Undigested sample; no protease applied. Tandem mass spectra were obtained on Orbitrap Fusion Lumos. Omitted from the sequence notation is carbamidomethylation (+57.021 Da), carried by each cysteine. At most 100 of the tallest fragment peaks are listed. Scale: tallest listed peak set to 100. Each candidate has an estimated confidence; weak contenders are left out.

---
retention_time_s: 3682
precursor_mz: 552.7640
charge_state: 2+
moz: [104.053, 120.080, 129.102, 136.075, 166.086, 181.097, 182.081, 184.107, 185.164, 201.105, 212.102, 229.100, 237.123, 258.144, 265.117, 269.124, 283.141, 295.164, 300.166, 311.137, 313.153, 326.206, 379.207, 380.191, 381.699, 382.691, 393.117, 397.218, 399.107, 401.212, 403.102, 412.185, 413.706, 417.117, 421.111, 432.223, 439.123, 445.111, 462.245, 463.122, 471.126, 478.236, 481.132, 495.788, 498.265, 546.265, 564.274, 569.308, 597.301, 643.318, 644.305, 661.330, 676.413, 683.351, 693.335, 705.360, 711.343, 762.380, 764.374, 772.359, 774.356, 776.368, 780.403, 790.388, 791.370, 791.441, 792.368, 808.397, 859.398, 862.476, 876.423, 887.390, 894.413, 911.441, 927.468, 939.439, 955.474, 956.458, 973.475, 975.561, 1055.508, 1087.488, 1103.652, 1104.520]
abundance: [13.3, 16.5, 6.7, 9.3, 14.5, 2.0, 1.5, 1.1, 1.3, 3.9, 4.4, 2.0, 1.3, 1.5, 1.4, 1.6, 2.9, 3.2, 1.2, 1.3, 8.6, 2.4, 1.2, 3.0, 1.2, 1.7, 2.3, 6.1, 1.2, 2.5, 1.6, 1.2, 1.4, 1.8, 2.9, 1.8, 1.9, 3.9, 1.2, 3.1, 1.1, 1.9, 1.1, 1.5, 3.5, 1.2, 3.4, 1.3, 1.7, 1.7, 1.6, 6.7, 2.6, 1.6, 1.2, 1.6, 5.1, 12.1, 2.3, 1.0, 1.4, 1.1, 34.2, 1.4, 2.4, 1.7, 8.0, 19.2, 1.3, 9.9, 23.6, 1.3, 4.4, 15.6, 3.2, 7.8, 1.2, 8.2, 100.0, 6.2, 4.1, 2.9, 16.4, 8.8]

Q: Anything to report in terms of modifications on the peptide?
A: Nope.

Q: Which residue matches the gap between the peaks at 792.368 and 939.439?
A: Gap 147.071: phenylalanine (F), residue mass 147.068.

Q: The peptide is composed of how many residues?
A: 9 residues in total.

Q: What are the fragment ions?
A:
166.086 → y1
313.153 → y2
705.360 → y5
762.380 → y6
876.423 → y7
973.475 → y8
229.100 → b2
792.368 → b7
939.439 → b8
859.398 → y7-NH3
956.458 → y8-NH3
478.236 → y8-H2O++
774.356 → b7-H2O
201.105 → a2
764.374 → a7
911.441 → a8
1104.520 → p
184.107 → int(PN-CO)
212.102 → int(PN)
237.123 → int(TY-CO)
265.117 → int(TY)
269.124 → int(PNG)
283.141 → int(YF-CO)
300.166 → int(NGK)
311.137 → int(YF)
397.218 → int(PNGK)
401.212 → int(NGKT)
412.185 → int(TYF)
498.265 → int(PNGKT)
661.330 → int(PNGKTY)
104.053 → immonium M
120.080 → immonium F
136.075 → immonium Y

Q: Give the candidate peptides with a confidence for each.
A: MPNGKTYFF
Probability correct: 0.99

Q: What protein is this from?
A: Matrix metalloproteinase-14 (MMP14, P50281, Homo sapiens), residues 422 to 430.

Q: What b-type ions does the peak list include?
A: b2, b7 and b8.